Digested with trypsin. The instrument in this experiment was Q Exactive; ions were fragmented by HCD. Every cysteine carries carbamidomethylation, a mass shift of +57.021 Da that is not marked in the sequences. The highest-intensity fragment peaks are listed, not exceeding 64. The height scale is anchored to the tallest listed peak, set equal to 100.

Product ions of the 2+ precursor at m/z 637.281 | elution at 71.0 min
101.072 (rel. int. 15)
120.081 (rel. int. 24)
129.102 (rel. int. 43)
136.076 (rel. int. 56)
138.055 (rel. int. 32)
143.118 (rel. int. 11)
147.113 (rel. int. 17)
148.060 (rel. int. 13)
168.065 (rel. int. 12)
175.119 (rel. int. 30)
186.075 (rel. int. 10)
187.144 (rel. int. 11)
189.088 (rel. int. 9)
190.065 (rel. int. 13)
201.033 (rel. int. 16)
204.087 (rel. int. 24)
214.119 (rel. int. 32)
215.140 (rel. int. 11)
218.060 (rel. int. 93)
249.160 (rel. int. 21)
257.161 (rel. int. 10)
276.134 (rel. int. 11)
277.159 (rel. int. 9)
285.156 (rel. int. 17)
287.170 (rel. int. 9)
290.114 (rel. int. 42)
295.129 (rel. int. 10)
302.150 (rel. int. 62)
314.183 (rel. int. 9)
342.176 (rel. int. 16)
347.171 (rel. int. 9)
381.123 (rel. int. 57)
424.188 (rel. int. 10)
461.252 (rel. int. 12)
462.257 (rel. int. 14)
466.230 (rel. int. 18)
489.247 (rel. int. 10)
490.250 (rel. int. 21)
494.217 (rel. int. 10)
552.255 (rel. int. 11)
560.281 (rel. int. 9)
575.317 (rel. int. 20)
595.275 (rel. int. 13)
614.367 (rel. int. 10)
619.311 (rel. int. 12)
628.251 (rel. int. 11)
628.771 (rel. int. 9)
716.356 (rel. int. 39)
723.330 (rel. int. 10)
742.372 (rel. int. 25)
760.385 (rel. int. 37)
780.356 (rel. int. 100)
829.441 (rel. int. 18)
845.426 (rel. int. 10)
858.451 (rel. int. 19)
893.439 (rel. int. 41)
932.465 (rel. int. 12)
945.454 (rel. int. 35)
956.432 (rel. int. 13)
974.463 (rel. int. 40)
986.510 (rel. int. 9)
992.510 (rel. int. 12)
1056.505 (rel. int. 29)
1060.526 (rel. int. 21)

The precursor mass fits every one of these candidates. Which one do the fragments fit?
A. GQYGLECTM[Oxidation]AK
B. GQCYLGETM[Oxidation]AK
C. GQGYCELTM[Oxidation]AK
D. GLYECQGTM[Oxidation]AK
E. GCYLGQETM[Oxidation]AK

Answer E: GCYLGQETM[Oxidation]AK.

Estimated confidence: high
Marked peaks:
147.113: y1
466.230: y4
595.275: y5
723.330: y6
780.356: y7
893.439: y8
1056.505: y9
218.060: b2
381.123: b3
129.102: y1-H2O
716.356: y7-CH4SO
829.441: y8-CH4SO
992.510: y9-CH4SO
190.065: a2
628.771: parent-NH3^2
101.072: imm. Q
136.076: imm. Y